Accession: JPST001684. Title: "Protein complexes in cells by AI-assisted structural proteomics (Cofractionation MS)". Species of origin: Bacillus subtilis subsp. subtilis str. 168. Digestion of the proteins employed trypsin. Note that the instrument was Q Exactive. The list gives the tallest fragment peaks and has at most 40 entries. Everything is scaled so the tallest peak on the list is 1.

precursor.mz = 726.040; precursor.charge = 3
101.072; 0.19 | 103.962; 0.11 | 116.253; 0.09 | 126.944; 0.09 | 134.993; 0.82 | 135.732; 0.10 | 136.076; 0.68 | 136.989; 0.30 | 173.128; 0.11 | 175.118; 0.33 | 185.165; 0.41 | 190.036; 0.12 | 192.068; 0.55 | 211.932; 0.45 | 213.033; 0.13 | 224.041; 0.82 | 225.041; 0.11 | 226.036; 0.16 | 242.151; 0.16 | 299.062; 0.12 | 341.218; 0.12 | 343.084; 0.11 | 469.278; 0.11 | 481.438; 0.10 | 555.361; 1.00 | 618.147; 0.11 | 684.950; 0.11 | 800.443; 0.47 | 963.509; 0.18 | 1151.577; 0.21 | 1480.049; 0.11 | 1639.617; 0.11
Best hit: VLQQLEDAQTSYNMPAVLR
ID confidence: 0.90
PTMs: none | Monoisotopic mass: 2175.0994 Da | Intensity explained: 45% | Backbone bonds with an ion: 7 of 18 | Protein: Surfactin synthase subunit 1 (srfAA, P27206) | Residues: 2112-2130 | Taxon: Bacillus subtilis | Precursor neutral mass: 2175.098 Da | Stretches of unproven order: V1-Q3, L5-Q9, T10-S11, N13-M14, P15-L18
Identified fragments: [(101.072, "imm Q"), (136.076, "imm Y"), (175.118, "y1"), (185.165, "a2"), (242.151, "internal-LQ"), (341.218, "b3"), (469.278, "b4"), (555.361, "y5"), (800.443, "y7"), (963.509, "y8"), (1151.577, "y10")]